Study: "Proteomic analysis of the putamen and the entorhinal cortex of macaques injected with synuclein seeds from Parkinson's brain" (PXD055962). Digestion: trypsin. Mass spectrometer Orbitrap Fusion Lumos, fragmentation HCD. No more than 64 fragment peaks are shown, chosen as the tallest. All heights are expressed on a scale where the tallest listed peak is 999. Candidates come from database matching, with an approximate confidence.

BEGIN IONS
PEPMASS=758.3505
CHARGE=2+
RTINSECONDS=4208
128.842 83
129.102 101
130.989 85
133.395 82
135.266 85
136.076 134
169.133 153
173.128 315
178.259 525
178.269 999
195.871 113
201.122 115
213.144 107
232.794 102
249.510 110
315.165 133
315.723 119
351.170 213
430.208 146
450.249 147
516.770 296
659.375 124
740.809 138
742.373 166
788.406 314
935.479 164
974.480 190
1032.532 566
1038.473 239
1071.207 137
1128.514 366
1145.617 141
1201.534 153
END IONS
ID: SLNYWC[+57.0215]DLLGM[+15.9949]K
Certainty: fairly confident
Lower-ranked matches: nothing close
PTMs: carbamidomethylation on C6 and oxidation on M11; Calculated mass: 1514.6898 Da; Matched intensity: 20%; Protein match: Glyoxalase domain-containing protein 4 (GLOD4, A0A2I3LP54); Observed mass: 1514.686 Da
Fragment ions: a2+ 173.128, y8+ 1038.473, y3+ 351.170, y9+ 1201.534, imm Y 136.076, b3+ 315.165, b2+ 201.122, y1-H2O+ 129.102